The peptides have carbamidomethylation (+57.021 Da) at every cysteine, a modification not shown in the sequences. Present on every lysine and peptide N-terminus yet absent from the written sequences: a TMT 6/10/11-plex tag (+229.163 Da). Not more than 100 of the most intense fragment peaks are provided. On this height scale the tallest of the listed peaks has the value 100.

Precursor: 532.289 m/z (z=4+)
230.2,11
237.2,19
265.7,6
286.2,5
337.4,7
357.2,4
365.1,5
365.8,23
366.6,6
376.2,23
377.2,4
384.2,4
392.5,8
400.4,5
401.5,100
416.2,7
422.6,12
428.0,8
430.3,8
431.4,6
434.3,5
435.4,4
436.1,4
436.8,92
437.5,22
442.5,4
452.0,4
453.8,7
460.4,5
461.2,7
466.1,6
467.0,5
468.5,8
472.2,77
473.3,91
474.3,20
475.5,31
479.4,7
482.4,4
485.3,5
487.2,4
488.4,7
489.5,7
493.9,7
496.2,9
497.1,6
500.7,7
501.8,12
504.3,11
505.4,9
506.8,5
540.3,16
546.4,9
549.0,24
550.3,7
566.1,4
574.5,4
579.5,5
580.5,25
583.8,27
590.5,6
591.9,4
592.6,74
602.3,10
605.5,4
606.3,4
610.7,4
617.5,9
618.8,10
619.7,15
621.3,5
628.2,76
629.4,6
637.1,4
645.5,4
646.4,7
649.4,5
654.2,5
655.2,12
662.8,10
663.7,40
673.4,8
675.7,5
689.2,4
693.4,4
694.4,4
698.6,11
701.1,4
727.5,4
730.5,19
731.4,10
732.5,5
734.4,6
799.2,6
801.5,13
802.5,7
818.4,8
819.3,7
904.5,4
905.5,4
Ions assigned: 376.2 = y1 +K; 473.3 = y2 +P; 237.2 = y2++; 617.5 = y4 +SG; 475.5 = y7++ +FAN; 549.0 = y8++ +F; 592.6 = y9++ +S; 628.2 = y10++ +A; 663.7 = y11++ +A; 400.4 = b2 +VA; 487.2 = b3 +S; 602.3 = b4 +D; 673.4 = b5 +A; 730.5 = b6 +G; 801.5 = b7 +A; 436.8 = b8++ +A; 472.2 = b9++ +A; 662.8 = b12++ +SFF; 580.5 = b11-H2O++; 401.5 = b7++ or y6++; 698.6 = b13++ or y12++; 377.2 = y1 isotope; 474.3 = y2 isotope
Peptide: VASDAGAAASFFANSGPK
ID confidence: 99%
PTMs: only the fixed ones | Formula: C89[13C]8H150N22[15N]2O29 | Monoisotopic mass: 2125.1210 Da | Backbone bonds with an ion: 14 of 17 | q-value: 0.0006 | From protein: Uncharacterized protein (PCAL00307_LOCUS5797, A0A7S3ZQA9) | Position in protein: 49-66 | Precursor neutral mass: 2125.127 Da | Residues the ladder does not order: V1-A2, A13-N14, S15-G16

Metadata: Taxonomy: Pelagomonas calceolata. Sample conditions: strain: CCMP1756; material: cells; medium: Aquil synthetic seawater; mixed conditions: iron replete, deplete and resupply at high and low light, day and night, plus pooled reference; fraction: 4. The enzyme used for digestion was trypsin. The fragmentation method was CID, and the measurements were made on LTQ Orbitrap Velos. Fragment tolerance: 0.5 m/z.